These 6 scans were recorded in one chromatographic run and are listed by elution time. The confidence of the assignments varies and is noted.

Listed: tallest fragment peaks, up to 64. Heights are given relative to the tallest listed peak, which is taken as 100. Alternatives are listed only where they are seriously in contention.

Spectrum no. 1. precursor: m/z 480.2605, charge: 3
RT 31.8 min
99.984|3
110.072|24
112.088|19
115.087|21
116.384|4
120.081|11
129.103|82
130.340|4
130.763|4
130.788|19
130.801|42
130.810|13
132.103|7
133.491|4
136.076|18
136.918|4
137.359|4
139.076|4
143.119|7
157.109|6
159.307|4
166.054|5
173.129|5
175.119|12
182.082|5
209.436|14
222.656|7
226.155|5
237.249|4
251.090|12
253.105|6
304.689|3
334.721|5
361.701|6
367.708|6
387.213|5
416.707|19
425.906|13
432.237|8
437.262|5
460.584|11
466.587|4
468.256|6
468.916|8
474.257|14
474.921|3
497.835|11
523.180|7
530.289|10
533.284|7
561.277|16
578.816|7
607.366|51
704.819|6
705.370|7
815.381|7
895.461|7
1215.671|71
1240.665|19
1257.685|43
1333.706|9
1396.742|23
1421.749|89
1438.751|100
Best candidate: RQFERDLRRY
Confidence: 99%
Peak annotations:
mz,ion
182.082,y1
607.366,y4
361.701,y5 2+
432.237,b3
561.277,b4
416.707,b6 2+
1257.685,b9
705.370,y5-NH3
815.381,b6-NH3
1240.665,b9-NH3
533.284,a4
474.257,p-H2O 3+
112.088,imm(R-NH3)
120.081,imm(F)
136.076,imm(Y)

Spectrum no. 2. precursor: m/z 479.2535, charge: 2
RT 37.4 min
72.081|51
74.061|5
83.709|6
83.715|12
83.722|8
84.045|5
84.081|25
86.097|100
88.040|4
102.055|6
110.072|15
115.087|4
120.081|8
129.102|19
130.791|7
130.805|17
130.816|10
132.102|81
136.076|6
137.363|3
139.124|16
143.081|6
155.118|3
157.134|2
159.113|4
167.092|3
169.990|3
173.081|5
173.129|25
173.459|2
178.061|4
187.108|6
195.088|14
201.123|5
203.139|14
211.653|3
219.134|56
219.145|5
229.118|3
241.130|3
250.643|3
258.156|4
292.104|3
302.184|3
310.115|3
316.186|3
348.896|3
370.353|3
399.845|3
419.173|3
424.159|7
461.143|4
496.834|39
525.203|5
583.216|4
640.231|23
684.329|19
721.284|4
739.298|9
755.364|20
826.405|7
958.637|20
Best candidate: TRPEAEAAL
Confidence: 70%
Peak annotations:
mz,ion
132.102,y1
203.139,y2
258.156,b2
684.329,b6
755.364,b7
826.405,b8
241.130,b2-NH3
74.061,a1
84.045,imm(E-H2O)
86.097,imm(L/I)
102.055,imm(E)
Probable co-eluting peptide: GHDNTDVSI, charge 2, m/z 479.22; its peaks: b2 195.088, y2 219.134, b3 310.115, b4 424.159, b5 525.203, b6 640.231, b7 739.298

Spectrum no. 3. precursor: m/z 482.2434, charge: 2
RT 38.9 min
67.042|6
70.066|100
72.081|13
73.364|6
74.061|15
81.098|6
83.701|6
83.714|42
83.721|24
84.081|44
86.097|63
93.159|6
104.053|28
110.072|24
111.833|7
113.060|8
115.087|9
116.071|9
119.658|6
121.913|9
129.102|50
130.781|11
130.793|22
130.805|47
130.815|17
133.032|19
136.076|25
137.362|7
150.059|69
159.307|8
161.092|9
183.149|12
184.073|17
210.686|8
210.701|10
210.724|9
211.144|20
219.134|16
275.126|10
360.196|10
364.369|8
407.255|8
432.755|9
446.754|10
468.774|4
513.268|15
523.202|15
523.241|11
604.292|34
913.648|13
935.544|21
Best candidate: unidentified

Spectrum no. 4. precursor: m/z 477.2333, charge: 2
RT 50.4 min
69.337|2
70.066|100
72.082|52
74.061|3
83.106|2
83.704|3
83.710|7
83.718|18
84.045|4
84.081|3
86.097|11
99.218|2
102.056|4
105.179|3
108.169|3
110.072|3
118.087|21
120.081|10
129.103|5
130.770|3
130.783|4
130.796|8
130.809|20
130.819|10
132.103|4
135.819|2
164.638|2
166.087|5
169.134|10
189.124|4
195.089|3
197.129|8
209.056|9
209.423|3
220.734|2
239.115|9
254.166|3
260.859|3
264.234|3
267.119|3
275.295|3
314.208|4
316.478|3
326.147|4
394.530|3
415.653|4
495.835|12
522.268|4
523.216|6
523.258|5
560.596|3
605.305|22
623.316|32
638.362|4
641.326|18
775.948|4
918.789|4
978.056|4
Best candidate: no confident match

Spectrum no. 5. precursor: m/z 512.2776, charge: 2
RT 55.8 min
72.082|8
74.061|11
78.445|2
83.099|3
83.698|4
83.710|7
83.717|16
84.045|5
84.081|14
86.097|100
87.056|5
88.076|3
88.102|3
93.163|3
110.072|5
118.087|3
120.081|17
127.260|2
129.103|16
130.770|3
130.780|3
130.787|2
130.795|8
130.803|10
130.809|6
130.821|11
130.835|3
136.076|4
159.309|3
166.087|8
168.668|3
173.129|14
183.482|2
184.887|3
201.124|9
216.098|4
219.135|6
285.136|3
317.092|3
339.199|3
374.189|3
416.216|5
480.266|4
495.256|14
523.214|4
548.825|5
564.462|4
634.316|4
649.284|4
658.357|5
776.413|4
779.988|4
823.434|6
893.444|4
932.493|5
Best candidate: ISTNLKNSF
Confidence: 50%
Peak annotations:
mz,ion
166.087,y1
495.256,y4
823.434,y7
201.124,b2
416.216,b4
893.444,y8-NH3
173.129,a2
216.098,internal TN
74.061,imm(T)
84.081,imm(K-NH3)
86.097,imm(L/I)
87.056,imm(N)
120.081,imm(F)

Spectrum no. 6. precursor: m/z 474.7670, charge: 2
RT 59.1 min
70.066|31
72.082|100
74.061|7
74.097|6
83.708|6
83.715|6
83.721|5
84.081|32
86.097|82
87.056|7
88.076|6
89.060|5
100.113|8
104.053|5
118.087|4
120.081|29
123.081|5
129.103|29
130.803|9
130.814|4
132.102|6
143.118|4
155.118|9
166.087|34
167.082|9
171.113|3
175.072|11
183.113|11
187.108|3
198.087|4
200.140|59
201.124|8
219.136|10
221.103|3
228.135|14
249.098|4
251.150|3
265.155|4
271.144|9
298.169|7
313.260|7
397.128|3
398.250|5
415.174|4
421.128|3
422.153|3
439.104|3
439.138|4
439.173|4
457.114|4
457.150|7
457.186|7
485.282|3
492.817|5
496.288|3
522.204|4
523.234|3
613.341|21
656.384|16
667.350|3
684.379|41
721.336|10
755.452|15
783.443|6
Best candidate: RAGISQAVF
Confidence: 85%
Peak annotations:
mz,ion
166.087,y1
265.155,y2
398.250,b4
485.282,b5
613.341,b6
684.379,b7
783.443,b8
298.169,b6-H2O 2+
667.350,b7-NH3
656.384,a7
755.452,a8
143.118,internal GI-CO
171.113,internal GI
183.113,internal IS-H2O
201.124,internal IS
72.082,imm(V)
86.097,imm(L/I)
120.081,imm(F)

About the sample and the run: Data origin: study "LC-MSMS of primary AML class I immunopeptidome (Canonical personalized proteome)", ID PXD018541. Sample: Homo sapiens. The sample: material: leukemic blasts; clinical group: acute myeloid leukemia; extract: MHC class I peptides. No protease step here; the peptides were measured undigested. Acquired on Q Exactive HF.